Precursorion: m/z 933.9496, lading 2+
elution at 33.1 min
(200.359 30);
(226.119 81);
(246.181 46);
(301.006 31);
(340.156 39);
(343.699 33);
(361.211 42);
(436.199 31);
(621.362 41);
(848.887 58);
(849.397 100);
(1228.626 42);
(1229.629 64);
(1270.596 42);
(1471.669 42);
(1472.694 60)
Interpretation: AVPQNSGSNFDEFLDVK
Confidence: 0.90
Elemental formula: C82H123N21O29 | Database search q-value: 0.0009 | Neutral mass: 1865.885 Da
Assignments:
(200.359 30) ?;
(226.119 81) ?;
(246.181 46) y2;
(301.006 31) ?;
(340.156 39) ?;
(343.699 33) ?;
(361.211 42) y3;
(436.199 31) ?;
(621.362 41) y5;
(848.887 58) y15(2+);
(849.397 100) ?;
(1228.626 42) ?;
(1229.629 64) ?;
(1270.596 42) y11;
(1471.669 42) y13;
(1472.694 60) ?

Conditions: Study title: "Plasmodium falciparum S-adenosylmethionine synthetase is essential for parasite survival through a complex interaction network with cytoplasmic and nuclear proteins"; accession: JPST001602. Biotin labelling (50 µM); streptavidin bead enrichment; SP3 tryptic digestion; nanoLC on HSS-T3 C18 with a 40-min gradient; Orbitrap Exploris 480 positive-mode DDA Top10; label-free quantification in MaxQuant; three technical replicates. Sample details: organism: Plasmodium falciparum; strain: NF54; extract: streptavidin pull-down of biotinylated proteins; method: nanoLC-MS/MS Orbitrap Exploris 480 DDA positive mode. Proteins were cut into peptides with trypsin. Fragmentation: HCD.